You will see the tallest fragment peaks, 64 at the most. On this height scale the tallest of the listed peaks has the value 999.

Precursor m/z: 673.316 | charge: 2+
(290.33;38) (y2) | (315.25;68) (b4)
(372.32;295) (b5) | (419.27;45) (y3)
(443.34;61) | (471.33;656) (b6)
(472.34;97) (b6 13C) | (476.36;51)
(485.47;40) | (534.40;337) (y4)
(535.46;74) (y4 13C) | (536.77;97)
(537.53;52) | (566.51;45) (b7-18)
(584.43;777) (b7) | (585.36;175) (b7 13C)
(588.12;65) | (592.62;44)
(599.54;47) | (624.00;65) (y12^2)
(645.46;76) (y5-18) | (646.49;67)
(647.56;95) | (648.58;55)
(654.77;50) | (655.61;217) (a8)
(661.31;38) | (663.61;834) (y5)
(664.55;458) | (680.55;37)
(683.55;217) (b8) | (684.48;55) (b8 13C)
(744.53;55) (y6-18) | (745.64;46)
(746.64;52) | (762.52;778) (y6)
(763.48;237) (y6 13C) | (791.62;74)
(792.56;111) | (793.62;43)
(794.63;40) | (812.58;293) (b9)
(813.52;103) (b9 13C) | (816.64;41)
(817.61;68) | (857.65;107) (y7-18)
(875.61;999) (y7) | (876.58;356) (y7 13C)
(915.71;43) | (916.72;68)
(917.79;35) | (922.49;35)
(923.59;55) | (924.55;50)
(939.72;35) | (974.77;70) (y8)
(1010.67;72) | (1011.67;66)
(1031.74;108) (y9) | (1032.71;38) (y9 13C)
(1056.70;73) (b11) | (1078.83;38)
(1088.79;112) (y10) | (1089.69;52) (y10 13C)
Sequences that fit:
1) (ac)-GSAGGVIVEDEDR [very strong, 99%]
Modified residues: acetylation on the N-terminus
Formula: C54H88N16O24
Explained intensity: 77%
Cleavages seen: 10 of 12
Order not fixed by the main ion series: S2-A3, D12-R13

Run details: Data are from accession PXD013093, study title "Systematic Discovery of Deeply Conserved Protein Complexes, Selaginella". The material is from Selaginella moellendorffii. The sample: run type: fraction series; material: green tissue; extract: native protein extract, size exclusion chromatography; fraction: SEC fraction 20. Digestion was done with trypsin. Instrument of acquisition: Orbitrap Fusion Lumos. Fragment masses are of low resolution, good to about 0.5 m/z.